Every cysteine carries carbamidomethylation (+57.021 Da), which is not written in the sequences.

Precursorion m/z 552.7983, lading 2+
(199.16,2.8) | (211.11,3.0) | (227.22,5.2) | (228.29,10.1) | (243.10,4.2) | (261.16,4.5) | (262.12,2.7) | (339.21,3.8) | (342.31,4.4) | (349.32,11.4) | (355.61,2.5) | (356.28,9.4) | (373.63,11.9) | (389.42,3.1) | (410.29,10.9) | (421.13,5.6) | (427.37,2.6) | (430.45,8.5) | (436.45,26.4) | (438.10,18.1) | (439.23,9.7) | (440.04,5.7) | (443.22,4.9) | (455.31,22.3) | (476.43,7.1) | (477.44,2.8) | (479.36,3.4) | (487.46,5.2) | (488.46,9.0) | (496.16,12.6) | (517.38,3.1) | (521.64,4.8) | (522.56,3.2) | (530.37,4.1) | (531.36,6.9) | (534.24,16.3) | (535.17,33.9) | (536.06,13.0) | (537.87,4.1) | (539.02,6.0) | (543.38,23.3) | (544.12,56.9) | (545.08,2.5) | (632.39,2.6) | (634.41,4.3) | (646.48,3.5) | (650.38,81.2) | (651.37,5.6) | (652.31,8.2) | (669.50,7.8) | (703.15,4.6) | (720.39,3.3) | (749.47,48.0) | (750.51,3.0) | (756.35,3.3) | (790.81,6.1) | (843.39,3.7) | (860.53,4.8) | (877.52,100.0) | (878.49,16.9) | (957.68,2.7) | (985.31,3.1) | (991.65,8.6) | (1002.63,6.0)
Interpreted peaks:
* 349.32 = y3
* 436.45 = y4
* 650.38 = y6
* 749.47 = y7
* 877.52 = y8
* 991.65 = y9
* 228.29 = b2
* 356.28 = b3
* 455.31 = b4
* 669.50 = b6
* 531.36 = y5-H2O
* 632.39 = y6-H2O
* 860.53 = y8-NH3
* 430.45 = y8-H2O 2+
* 211.11 = b2-NH3
* 339.21 = b3-NH3
* 427.37 = a4
* 544.12 = prec-H2O 2+
* 750.51 = y7 isotope
* 878.49 = y8 isotope
Putative peptide: INQVTLSSDK (99%)
Mods: none | Calculated mass: 1103.5823 Da | Bond coverage: 6 of 9 | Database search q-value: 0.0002 | Precursor neutral mass: 1103.582 Da | Residues the ladder does not order: T5-L6, S8-K10

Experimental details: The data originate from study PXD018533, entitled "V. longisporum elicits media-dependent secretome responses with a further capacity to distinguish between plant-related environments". Organism of origin: Verticillium longisporum. Supernatant proteins precipitated with TCA/acetone, separated by 12% SDS-PAGE, lanes cut into ten slices, in-gel trypsin digestion; C18 PepMap nano-LC with LTQ Velos Pro MS/MS; Proteome Discoverer Sequest/Mascot search, spectral counting. Sample details: strain: Vl43; material: culture supernatant (exoproteome); medium: simulated xylem medium; time: 4 days in test medium after 4 days pre-culture. Digestion enzyme: trypsin. Fragmentation: CID; instrument: LTQ Orbitrap Velos. Expect fragment mass errors of up to 0.5 m/z.